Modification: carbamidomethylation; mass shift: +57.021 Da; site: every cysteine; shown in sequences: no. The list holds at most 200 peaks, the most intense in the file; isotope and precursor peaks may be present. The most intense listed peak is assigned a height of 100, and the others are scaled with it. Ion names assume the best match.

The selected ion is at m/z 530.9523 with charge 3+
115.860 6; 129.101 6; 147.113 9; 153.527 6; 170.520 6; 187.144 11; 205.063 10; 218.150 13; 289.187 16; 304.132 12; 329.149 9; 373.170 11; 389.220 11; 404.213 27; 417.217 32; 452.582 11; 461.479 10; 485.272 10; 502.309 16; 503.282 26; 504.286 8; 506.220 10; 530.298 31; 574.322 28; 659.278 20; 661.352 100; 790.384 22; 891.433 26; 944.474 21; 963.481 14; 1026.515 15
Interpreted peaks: 147.11 y1 +K; 218.15 y2 +A; 289.19 y3 +A; 404.21 y4 +D; 503.28 y5 +V; 574.32 y6 +A; 661.35 y7 +S; 790.38 y8 +E; 891.43 y9 +T; 417.22 b4; 129.10 y1-H2O; 485.27 y5-H2O; 944.47 y10-H2O; 389.22 a4; 205.06 internal GM[+15.9949]; 304.13 internal GM[+15.9949]V; 373.17 internal SAVD; 504.29 y5 isotope
Hits:
1) IGM[+15.9949]VIVATESAVDAAK, 99%
Chemical formula: C68H119N17O24S
Mass error: +1.0 ppm
Precursor neutral mass: 1589.835 Da

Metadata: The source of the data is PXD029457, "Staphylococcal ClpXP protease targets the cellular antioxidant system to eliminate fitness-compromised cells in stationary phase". Derived from Staphylococcus aureus. The sample was digested using trypsin. Analysis was carried out on Orbitrap Fusion Lumos.